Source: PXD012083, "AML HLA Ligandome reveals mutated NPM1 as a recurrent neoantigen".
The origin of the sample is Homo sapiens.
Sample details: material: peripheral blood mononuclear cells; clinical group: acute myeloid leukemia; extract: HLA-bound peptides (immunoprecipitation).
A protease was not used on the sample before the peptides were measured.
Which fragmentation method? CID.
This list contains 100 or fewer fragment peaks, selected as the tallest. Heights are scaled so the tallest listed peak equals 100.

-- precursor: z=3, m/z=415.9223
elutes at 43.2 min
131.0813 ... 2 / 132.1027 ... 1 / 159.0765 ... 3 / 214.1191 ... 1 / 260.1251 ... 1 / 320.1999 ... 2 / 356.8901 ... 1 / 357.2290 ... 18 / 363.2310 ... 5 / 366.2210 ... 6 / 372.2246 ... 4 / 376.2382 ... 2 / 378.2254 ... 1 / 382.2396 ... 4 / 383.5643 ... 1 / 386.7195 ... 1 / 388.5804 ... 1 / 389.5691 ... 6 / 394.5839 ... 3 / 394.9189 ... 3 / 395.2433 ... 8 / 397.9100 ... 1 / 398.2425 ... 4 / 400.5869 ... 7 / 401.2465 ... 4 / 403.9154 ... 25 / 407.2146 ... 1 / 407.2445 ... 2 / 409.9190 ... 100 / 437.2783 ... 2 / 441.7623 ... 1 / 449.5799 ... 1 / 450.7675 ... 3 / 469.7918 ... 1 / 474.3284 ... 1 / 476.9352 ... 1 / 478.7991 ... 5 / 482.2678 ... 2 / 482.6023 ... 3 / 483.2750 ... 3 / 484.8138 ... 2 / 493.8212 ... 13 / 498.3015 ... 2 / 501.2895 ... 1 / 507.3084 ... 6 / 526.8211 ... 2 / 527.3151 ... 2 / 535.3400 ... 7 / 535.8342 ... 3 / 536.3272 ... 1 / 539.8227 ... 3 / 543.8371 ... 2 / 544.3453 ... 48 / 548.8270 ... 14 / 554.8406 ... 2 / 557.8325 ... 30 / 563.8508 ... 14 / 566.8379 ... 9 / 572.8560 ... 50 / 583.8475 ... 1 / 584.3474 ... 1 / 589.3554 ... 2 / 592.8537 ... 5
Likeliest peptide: TGTLRKDKTLL
Conf.: 0.99
Other contenders: -
PTMs: none
Calculated monoisotopic mass: 1244.7452 Da
Precursor error: -0.1 ppm
Cleavages seen: 9 of 10
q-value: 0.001
Protein: Talin-1 (TLN1, Q9Y490)
Order not fixed by the main ion series: R5-K6
Annotation: 131.08 [a(2)]; 132.10 [y(1)]; 159.08 [b(2)]; 260.13 [b(3)]; 320.20 [b(6)-18^2+]; 363.23 [y(9)^3+]; 372.22 [internal KDK]; 382.24 [y(10)^3+]; 386.72 [b(7)^2+]; 409.92 [p-18^3+]; 437.28 [y(7)^2+]; 441.76 [b(8)-18^2+]; 450.77 [b(8)^2+]; 474.33 [y(4)]; 484.81 [y(8)-18^2+]; 493.82 [y(8)^2+]; 501.29 [b(9)^2+]; 535.34 [y(9)-18^2+]; 535.83 [y(9)-17^2+]; 544.35 [y(9)^2+]; 548.83 [b(10)-18^2+]; 557.83 [b(10)^2+]; 563.85 [y(10)-18^2+]; 572.86 [y(10)^2+]; 589.36 [y(5)]